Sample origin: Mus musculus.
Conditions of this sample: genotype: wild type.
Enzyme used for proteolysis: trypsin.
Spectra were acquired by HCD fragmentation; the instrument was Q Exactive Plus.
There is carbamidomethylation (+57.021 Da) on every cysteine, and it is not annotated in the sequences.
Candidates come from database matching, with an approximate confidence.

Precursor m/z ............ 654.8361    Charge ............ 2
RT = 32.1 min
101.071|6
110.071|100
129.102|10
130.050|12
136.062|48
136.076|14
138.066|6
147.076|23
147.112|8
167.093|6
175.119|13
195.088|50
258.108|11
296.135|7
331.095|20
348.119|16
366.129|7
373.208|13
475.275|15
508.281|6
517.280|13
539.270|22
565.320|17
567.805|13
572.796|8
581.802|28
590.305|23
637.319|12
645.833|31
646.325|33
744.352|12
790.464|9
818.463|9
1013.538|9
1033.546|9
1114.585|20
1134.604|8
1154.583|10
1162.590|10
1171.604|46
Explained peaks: 101.07 -> imm Q, 110.07 -> imm H, 130.05 -> y1-NH3, 147.08 -> y1, 167.09 -> a2, 195.09 -> b2, 258.11 -> y2-H2O, 296.14 -> b3, 517.28 -> b10(2+), 565.32 -> b5, 572.80 -> b11-H2O(2+), 581.80 -> b11(2+), 645.83 -> prec-H2O(2+), 646.33 -> prec-NH3(2+), 744.35 -> y7, 790.46 -> a8, 818.46 -> b8, 1013.54 -> y9, 1033.55 -> b10, 1114.59 -> y10, 1134.60 -> a11, 1154.58 -> y11-NH3, 1162.59 -> b11, 1171.60 -> y11
Call: HGTLRPGVTNEQ (0.99)
Mods: none
Calculated monoisotopic mass: 1307.6582 Da
Precursor error: -0.4 ppm
Intensity explained: 67%
Cleavages seen: 7 of 11
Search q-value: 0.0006
Protein match: Sideroflexin-5 (Sfxn5, Q925N0)
Residues the ladder does not order: L4-R5, P6-V8, T9-N10